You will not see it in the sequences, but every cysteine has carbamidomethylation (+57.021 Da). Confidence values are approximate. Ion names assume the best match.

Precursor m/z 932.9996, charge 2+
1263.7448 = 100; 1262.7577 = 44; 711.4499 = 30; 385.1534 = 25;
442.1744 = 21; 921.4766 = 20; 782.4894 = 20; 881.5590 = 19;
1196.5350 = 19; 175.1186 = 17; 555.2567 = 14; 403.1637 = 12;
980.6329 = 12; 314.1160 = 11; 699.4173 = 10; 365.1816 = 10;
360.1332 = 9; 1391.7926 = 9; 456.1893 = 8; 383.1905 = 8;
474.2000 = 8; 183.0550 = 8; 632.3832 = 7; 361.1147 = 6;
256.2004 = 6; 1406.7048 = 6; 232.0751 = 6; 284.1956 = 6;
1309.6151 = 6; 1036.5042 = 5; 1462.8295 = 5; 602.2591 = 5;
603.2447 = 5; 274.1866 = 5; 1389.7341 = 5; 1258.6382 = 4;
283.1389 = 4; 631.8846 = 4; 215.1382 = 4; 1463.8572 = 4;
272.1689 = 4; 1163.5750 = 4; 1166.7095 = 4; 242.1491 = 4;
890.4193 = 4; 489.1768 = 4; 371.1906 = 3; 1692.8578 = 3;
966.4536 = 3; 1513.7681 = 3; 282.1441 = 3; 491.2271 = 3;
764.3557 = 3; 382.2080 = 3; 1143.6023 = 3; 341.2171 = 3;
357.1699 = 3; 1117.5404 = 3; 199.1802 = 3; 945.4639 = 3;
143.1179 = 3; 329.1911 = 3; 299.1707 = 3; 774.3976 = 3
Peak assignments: y1 (175.12), a2 (215.14), y2 (274.19), int. PGQ (283.14), int. AVL (284.20), int. GAVL (341.22), int. CAQ[+0.9840] (361.11), int. PGQV (382.21), b3-H2O (385.15), b3 (403.16), b4-H2O (456.19), b4 (474.20), b5 (603.24), y13++ (631.88), y7 (711.45), y8 (782.49), y9 (881.56), y10 (980.63), y13 (1262.76), y14 (1391.79), y15 (1462.83)
Leading candidate: ELCAQ[+0.9840]PGQVVAPGAVLVR (confidence 0.80); or ELCAQPGQ[+0.9840]VVAPGAVLVR (confidence 0.15)
The site of the modification is ambiguous.
Protein match: RNA polymerase II subunit A C-terminal domain phosphatase (CTDP1, Q9Y5B0)
Location: 93-110
Protein's organism: Homo sapiens
Measured neutral mass: 1863.985 Da

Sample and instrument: The sample is from Homo sapiens. A COFRADIC protocol is applied to enrich ubiquitinated peptides from a native human Jurkat cell lysate and map endogenous ubiquitination sites without tagged ubiquitin or remnant antibodies. A single lysate was processed and its COFRADIC fractions were analysed separately by LC-MS/MS. Protein amino groups acetylated, ubiquitin removed by USP2 catalytic core, freed lysine amines chemically tagged; ubiquitinated peptides isolated by COFRADIC fractionation; LC-MS/MS on Q Exactive. Conditions of this sample: run type: fraction series; strain: Jurkat; material: cell lysate; extract: ubiquitinated peptides (COFRADIC enrichment); method: Q Exactive. The protease here was trypsin. MS2 fragmentation method: HCD.